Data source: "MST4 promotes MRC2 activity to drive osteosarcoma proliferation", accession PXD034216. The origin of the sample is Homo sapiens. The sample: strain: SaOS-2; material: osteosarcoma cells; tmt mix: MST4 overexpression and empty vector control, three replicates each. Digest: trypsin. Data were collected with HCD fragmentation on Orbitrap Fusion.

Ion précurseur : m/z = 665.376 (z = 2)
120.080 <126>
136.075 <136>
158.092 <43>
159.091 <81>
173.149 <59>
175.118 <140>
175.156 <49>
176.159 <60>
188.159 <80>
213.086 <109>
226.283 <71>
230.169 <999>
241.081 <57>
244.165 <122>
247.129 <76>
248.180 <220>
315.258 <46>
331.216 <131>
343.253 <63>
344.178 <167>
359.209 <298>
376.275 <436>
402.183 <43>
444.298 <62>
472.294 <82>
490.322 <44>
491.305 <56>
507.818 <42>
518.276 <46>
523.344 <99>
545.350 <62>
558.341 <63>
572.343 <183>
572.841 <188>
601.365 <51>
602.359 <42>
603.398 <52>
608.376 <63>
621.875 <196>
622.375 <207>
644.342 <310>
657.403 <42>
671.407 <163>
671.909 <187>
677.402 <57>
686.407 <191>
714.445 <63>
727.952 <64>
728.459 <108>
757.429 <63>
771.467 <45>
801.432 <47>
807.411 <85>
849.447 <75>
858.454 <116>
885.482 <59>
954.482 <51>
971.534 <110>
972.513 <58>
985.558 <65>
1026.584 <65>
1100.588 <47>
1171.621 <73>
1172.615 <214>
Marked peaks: 376.275: y1, 523.344: y2, 686.407: y3, 801.432: y4, 858.454: y5, 971.534: y6, 359.209: b1, 472.294: b2, 644.342: b4, 807.411: b5, 954.482: b6, 331.216: a1, 444.298: a2, 120.080: Imm-F, 136.075: Imm-Y, 230.169: cleaved tag
Peptide matches:
- (+229.16)-EIGDYFK(+229.16) (prob. 99%)
Mods: a TMT 6/10/11-plex tag on the N-terminus and a TMT 6/10/11-plex tag on K7 | Chemical formula: C57[13C]8H98N10[15N]2O17 | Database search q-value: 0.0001 | Source protein: tRNA (32-2'-O)-methyltransferase regulator THADA (THADA, Q6YHU6) | Taxon: Homo sapiens | Neutral mass: 1328.737 Da